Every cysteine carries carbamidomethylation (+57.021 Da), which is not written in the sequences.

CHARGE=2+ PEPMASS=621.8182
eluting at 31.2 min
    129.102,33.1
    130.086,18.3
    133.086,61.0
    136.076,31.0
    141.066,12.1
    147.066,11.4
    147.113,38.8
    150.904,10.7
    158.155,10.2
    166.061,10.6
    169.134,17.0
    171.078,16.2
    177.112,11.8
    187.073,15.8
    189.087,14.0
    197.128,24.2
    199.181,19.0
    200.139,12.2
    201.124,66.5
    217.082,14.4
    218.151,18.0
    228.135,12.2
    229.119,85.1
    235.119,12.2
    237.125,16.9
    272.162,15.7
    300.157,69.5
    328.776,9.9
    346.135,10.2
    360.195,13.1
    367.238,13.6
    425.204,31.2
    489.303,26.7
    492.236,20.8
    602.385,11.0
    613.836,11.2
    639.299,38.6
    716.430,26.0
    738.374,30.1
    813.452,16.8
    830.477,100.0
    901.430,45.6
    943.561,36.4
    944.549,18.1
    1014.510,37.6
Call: VELYVFSEEK - almost certain
Modified residues: none | Monoisotopic mass: 1241.6180 Da | Bond coverage: 6 of 9 | Residues the ladder does not order: V1-E2, S7-E9
Ions assigned:
y(1)-H2O 129.102
y(1)-NH3 130.086
immonium Y 136.076
y(1) 147.113
a(2) 201.124
b(2) 229.119
y(4) 492.236
y(5) 639.299
y(6) 738.374
y(7) 901.430
y(8) 1014.510

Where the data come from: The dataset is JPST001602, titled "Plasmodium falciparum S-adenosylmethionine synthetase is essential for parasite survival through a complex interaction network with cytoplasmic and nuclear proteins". Recorded for this sample: organism: Plasmodium falciparum; strain: NF54; extract: streptavidin pull-down of biotinylated proteins; method: nanoLC-MS/MS Orbitrap Exploris 480 DDA positive mode. Protease used: trypsin. Ions fragmented via HCD.